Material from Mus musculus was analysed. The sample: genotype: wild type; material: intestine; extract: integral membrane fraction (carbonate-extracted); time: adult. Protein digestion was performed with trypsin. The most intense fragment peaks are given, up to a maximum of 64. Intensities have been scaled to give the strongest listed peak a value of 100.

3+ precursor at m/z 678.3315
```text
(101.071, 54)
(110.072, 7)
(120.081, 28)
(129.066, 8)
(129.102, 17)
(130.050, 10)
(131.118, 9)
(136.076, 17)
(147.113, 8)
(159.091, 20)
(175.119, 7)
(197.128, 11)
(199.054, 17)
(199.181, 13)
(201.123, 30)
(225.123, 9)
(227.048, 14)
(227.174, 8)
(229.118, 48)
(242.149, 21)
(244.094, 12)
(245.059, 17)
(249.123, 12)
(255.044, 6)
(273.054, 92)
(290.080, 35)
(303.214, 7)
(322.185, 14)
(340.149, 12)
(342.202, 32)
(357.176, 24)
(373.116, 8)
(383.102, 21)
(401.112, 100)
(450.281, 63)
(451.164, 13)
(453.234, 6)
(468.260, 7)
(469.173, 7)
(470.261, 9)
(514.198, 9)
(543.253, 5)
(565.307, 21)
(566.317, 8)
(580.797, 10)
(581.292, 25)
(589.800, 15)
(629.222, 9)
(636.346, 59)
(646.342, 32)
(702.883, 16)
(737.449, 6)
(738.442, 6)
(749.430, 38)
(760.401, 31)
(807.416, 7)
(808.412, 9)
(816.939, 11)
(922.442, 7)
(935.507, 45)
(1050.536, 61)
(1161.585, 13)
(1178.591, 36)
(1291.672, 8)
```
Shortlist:
  C[Pyro-carbamidomethyl]EQLDLLQDWLADFRK, moderate
Neutral mass: 2031.973 Da
Ion assignments: 101.071 [Q immonium]; 120.081 [F immonium]; 129.102 [y1-H2O+]; 147.113 [y1+]; 159.091 [W immonium]; 199.181 [int. LL-CO]; 201.123 [int. LD-CO]; 227.174 [int. LL]; 229.118 [int. LD]; 242.149 [int. QL]; 244.094 [int. QD]; 245.059 [a2+]; 255.044 [b2-H2O+]; 273.054 [b2+]; 303.214 [y2+]; 342.202 [int. LDL]; 357.176 [int. QLD]; 373.116 [a3+]; 383.102 [b3-H2O+]; 401.112 [b3+]; 450.281 [y3+]; 468.260 [y7++]; 470.261 [int. QLDL]; 514.198 [b4+]; 543.253 [int. LQDW]; 565.307 [y4+]; 580.797 [y9-H2O++]; 581.292 [y9-NH3++]; 589.800 [y9++]; 629.222 [b5+]; 636.346 [y5+]; 646.342 [y10++]; 702.883 [y11++]; 749.430 [y6+]; 760.401 [y12++]; 816.939 [y13++]; 935.507 [y7+]; 1050.536 [y8+]; 1178.591 [y9+]; 1291.672 [y10+]